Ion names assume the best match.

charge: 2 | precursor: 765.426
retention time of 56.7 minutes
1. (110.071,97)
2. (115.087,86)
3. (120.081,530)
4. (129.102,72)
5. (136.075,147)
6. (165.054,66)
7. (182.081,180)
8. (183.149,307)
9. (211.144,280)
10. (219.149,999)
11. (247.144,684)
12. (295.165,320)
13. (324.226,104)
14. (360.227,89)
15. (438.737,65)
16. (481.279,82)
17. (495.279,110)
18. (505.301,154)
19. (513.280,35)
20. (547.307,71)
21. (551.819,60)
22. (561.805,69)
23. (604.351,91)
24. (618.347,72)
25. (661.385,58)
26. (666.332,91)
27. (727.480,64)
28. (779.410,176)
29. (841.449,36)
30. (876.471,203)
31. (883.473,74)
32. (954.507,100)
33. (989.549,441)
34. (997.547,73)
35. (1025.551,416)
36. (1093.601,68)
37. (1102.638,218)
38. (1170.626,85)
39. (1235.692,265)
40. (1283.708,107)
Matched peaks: 182.081 -> y1 +Y; 295.165 -> y2 +L; 505.301 -> y4 +PI; 841.449 -> y8; 1170.626 -> y10 +SK[+114.0429]; 1283.708 -> y11 +L; 247.144 -> b2 +FV; 360.227 -> b3 +L; 883.473 -> b7; 954.507 -> b8 +A; 1025.551 -> b9 +A; 513.280 -> b9 2+; 561.805 -> b10 2+ +P; 1235.692 -> b11 +I; 618.347 -> b11 2+; 219.149 -> a2; 183.149 -> internal PI-CO; 211.144 -> internal PI; 324.226 -> internal PIL; 110.071 -> immonium H; 120.081 -> immonium F; 136.075 -> immonium Y
Match: FVLSK[+114.0429]GHAAPILY
Confidence: 0.99
Bond coverage: 9 of 12
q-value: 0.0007
Measured neutral mass: 1528.837 Da
Specificity: one end was not made by the enzyme

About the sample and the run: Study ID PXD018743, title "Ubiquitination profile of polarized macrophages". The sample material stems from Mus musculus. Sample conditions: material: macrophages; treatment: interleukin-4; extract: K-ε-GG ubiquitin remnant peptide enrichment. The digesting enzyme was trypsin. Run on Q Exactive, fragmented with HCD.